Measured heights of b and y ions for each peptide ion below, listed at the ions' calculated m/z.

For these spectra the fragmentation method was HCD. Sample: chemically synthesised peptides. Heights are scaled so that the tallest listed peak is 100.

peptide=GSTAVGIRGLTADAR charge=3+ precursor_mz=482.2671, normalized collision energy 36
145.061/3 = b2
175.119/9 = y1
246.156/100 = y2
317.146/3 = b4
361.183/2 = y3
432.220/2 = y4
486.783/2 = y9^2+
515.294/34 = y10^2+
533.268/5 = y5
564.828/31 = y11^2+
600.346/21 = y12^2+
650.870/9 = y13^2+
703.373/7 = y7

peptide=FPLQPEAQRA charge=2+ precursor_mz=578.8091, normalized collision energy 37
245.128/21 = b2
358.213/5 = b3
445.252/12 = y4
486.271/3 = b4
505.275/5 = y9^2+
574.294/4 = y5
671.347/100 = y6
783.404/4 = b7
799.406/25 = y7
912.490/25 = y8
1009.543/5 = y9

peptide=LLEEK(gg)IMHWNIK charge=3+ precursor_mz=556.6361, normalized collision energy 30
147.113/16 = y1
227.175/31 = b2
356.218/7 = b3
374.240/10 = y3
554.795/7 = b8^2+
560.319/12 = y4
592.324/12 = y8^2+
647.834/12 = b9^2+
656.845/20 = y9^2+
697.378/14 = y5
721.366/100 = y10^2+
777.909/63 = y11^2+
828.419/17 = y6
941.503/12 = y7

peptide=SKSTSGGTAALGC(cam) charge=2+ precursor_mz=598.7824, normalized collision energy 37
179.048/93 = y1
216.134/7 = b2
236.070/100 = y2
303.166/2 = b3
349.154/10 = y3
389.190/1 = b9^2+
404.214/2 = b4
420.191/1 = y4
491.246/1 = b5
605.289/2 = b7
706.337/3 = b8
777.374/6 = b9
848.411/10 = b10
961.495/3 = b11

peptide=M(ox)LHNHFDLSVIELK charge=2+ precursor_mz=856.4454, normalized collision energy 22
260.197/29 = y2
389.239/11 = y3
398.186/11 = b3
502.324/10 = y4
512.229/12 = b4
556.253/6 = b9^2+
605.787/13 = b10^2+
649.287/8 = b5
657.856/7 = y11^2+
662.329/7 = b11^2+
726.386/48 = y12^2+
726.851/100 = b12^2+
783.393/26 = b13^2+
801.508/15 = y7
911.383/14 = b7
1024.467/6 = b8
1063.603/10 = y9
1200.662/17 = y10
1210.567/7 = b10
1314.705/11 = y11
1323.651/16 = b11
1452.694/17 = b12

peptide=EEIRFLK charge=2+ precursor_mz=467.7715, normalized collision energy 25
147.113/100 = y1
259.092/22 = b2
260.197/15 = y2
338.177/3 = b5^2+
338.729/27 = y5^2+
394.719/4 = b6^2+
403.250/22 = y6^2+
407.265/10 = y3
528.278/10 = b4
563.366/18 = y4
675.346/23 = b5
676.450/44 = y5
788.430/83 = b6
805.493/10 = y6

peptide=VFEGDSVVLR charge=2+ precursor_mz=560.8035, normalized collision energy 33
175.119/8 = y1
247.144/21 = b2
288.203/4 = y2
376.187/2 = b3
387.271/8 = y3
486.340/5 = y4
511.269/2 = y9^2+
573.372/23 = y5
688.399/9 = y6
745.420/62 = y7
874.463/100 = y8
1021.531/20 = y9

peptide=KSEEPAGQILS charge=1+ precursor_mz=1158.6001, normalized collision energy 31
216.134/6 = b2
474.219/27 = b4
571.272/6 = b5
642.309/39 = b6
685.388/97 = y7
699.331/30 = b7
814.430/9 = y8
827.389/81 = b8
940.473/100 = b9
1053.557/81 = b10

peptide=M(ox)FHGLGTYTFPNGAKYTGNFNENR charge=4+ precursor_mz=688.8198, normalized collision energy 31
175.119/14 = y1
289.162/10 = y2
340.162/15 = y5^2+
418.204/7 = y3
432.170/7 = b3
462.208/3 = b8^2+
489.191/3 = b4
512.732/10 = b9^2+
527.918/27 = y14^3+
532.247/20 = y4
576.941/3 = y15^3+
602.276/9 = b5
621.797/9 = y10^2+
659.297/7 = b6
679.316/19 = y5
685.826/16 = y12^2+
742.847/31 = y13^2+
760.345/20 = b7
774.370/7 = y21^3+
791.374/100 = y14^2+
793.359/9 = y6
850.380/21 = y7
864.908/12 = y15^2+
901.422/2 = b16^2+
915.432/5 = y16^2+
923.408/10 = b8
951.428/25 = y8
980.457/4 = b18^2+
1024.456/14 = b9
1114.491/29 = y9
1171.524/5 = b10
1242.586/9 = y10
1370.645/4 = y12

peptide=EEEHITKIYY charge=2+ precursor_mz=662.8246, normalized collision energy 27
182.081/25 = y1
259.092/10 = b2
345.145/100 = y2
388.135/2 = b3
434.214/5 = b7^2+
458.229/4 = y3
469.261/22 = y7^2+
490.756/18 = b8^2+
525.194/31 = b4
533.782/18 = y8^2+
572.288/45 = b9^2+
586.324/9 = y4
598.303/6 = y9^2+
638.278/39 = b5
687.371/28 = y5
739.326/22 = b6
800.455/15 = y6
867.421/35 = b7
937.514/13 = y7
980.505/54 = b8
1066.557/4 = y8
1143.568/11 = b9

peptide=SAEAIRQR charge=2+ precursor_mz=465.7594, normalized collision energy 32
159.076/50 = b2
175.119/100 = y1
288.119/22 = b3
303.178/19 = y2
322.204/42 = y5^2+
359.156/18 = b4
386.725/12 = y6^2+
422.243/12 = y7^2+
459.279/7 = y3
628.341/22 = b6
643.400/9 = y5
756.400/30 = b7

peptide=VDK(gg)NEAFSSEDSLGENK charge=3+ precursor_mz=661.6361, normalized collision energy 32
147.113/22 = y1
215.103/21 = b2
261.156/60 = y2
390.198/10 = y3
447.220/87 = y4
457.241/21 = b3
560.304/36 = y5
647.336/59 = y6
700.326/26 = b5
762.363/100 = y7
771.363/59 = b6
891.405/49 = y8
918.432/27 = b7
978.437/74 = y9
1065.469/79 = y10
1212.538/20 = y11